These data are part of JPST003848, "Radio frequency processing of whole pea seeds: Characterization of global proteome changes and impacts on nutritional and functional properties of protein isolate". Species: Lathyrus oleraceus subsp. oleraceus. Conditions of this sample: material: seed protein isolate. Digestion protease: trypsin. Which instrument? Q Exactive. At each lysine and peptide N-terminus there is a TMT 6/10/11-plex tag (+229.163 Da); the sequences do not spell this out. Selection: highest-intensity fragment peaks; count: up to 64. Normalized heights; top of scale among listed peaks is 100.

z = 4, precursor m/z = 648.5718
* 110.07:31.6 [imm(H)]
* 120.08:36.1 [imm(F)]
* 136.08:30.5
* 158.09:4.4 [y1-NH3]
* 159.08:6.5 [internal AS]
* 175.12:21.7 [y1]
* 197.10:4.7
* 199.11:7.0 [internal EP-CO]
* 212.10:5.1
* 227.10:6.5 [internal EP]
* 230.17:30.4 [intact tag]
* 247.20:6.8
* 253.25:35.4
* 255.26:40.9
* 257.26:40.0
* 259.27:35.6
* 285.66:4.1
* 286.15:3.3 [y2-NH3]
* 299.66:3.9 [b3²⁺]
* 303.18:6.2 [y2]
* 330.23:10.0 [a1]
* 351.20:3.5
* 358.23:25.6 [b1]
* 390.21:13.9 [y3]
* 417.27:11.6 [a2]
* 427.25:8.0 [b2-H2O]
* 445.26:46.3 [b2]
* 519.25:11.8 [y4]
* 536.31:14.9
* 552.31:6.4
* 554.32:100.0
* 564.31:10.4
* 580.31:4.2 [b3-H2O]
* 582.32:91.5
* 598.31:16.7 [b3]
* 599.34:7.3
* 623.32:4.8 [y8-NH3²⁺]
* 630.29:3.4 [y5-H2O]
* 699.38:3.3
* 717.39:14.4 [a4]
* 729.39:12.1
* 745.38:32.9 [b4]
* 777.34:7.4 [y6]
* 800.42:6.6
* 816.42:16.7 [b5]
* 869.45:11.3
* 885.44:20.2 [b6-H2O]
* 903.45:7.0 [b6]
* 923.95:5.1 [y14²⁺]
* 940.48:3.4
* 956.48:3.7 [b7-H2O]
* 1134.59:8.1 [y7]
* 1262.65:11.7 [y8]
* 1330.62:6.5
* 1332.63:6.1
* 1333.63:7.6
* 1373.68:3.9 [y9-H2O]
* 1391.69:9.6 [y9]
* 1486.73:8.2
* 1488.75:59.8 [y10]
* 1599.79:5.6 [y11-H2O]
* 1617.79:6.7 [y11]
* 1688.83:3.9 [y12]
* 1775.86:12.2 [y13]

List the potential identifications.
QSH[Oxidation]FASAEPEQKEEESQR, 90%

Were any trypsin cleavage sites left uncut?
Count: 1. Location: after K12.

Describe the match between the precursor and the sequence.
Expected m/z 648.5739; deviation -3.2 ppm.